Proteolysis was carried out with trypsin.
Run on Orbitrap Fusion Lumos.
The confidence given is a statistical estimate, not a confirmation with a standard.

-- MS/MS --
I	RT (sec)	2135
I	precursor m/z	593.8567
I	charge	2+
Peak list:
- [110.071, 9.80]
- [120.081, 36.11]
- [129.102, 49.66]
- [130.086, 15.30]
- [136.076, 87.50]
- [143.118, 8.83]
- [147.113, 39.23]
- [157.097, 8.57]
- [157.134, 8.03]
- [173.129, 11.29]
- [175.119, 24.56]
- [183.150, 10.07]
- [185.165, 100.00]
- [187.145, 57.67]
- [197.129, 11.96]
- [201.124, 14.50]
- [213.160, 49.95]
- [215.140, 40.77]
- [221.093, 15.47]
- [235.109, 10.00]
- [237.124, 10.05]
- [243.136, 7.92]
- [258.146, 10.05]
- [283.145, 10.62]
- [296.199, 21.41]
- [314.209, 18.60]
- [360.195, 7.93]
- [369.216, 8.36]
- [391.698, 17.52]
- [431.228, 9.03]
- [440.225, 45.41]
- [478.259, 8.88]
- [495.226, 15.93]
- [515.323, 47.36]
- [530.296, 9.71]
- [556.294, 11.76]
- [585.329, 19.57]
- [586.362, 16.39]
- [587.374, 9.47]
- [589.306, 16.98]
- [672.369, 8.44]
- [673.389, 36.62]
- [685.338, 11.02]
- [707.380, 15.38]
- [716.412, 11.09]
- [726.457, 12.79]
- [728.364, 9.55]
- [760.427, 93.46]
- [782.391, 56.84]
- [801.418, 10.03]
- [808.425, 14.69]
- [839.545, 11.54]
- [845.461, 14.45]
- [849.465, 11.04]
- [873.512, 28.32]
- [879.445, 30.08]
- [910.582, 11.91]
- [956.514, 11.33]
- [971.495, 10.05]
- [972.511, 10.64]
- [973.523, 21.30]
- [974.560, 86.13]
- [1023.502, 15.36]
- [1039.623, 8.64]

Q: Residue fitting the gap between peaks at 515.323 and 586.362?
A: Subtraction gives 71.039, which matches the residue mass of alanine (A) (71.037).

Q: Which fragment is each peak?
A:
185.165 → a2
760.427 → y8
974.560 → y10
213.160 → b2
129.102 → y1-H2O
515.323 → y5
147.113 → y1
673.389 → y7
873.512 → y9
296.199 → b3-H2O
314.209 → b3
586.362 → y6
130.086 → y1-NH3
369.216 → internal-PTAV

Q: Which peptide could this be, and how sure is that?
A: LVTLSSAPTAVK
Assignment confidence: 99%
Not ruled out: none close

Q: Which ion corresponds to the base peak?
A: At m/z 185.165: a2, corresponding to the first 2 residues (LV), charge 1+, minus CO.